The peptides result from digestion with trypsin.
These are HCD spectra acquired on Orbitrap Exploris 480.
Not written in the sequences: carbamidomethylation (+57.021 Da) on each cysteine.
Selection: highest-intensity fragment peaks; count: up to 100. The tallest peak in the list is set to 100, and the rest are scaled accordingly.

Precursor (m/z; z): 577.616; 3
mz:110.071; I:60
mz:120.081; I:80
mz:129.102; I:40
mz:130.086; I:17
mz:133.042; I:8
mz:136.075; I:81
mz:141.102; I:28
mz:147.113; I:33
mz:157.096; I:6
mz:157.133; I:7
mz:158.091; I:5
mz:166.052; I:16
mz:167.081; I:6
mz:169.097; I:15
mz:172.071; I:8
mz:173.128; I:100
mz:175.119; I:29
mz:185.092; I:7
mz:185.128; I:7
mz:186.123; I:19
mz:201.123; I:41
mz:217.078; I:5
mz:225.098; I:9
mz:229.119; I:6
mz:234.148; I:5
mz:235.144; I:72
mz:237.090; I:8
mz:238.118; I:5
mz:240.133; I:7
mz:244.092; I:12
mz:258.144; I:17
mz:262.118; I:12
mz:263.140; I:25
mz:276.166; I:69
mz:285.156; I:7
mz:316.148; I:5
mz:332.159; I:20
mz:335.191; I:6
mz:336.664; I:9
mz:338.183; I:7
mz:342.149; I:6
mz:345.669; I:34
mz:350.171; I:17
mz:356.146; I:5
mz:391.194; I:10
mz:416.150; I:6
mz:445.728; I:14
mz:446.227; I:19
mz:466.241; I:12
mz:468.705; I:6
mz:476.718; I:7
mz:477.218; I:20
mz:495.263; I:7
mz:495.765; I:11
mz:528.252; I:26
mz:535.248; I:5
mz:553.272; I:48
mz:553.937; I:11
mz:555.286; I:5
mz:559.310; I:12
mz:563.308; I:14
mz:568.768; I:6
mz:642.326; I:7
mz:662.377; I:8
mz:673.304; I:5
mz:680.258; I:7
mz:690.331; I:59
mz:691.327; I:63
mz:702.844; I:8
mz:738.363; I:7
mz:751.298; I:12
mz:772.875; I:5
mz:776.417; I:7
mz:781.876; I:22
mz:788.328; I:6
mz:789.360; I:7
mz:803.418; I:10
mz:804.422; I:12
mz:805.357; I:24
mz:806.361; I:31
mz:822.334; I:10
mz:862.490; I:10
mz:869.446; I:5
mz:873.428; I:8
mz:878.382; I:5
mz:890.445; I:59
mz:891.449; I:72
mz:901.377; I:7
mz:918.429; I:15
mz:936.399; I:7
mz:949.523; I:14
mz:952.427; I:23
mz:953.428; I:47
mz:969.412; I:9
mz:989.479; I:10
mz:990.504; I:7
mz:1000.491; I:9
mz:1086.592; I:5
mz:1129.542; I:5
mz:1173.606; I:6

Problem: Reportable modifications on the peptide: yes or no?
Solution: No, none.

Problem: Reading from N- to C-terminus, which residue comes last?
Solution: K (lysine).

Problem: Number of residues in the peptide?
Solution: Peptide length = 17 residues.

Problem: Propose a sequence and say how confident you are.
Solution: APSACASHSSLVSSIEK
Reliability: confident

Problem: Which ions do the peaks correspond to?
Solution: 110.071 is imm H, 129.102 is y1-H2O, 130.086 is y1-NH3, 133.042 is imm C(cam), 141.102 is a2, 147.113 is y1, 169.097 is b2, 238.118 is b3-H2O, 258.144 is y2-H2O, 535.248 is b11++, 553.937 is y16+++, 563.308 is y5, 662.377 is y6, 702.844 is y13++, 738.363 is y14++, 772.875 is y15-H2O++, 781.876 is y15++, 862.490 is y8, 949.523 is y9, 1086.592 is y10, 1173.606 is y11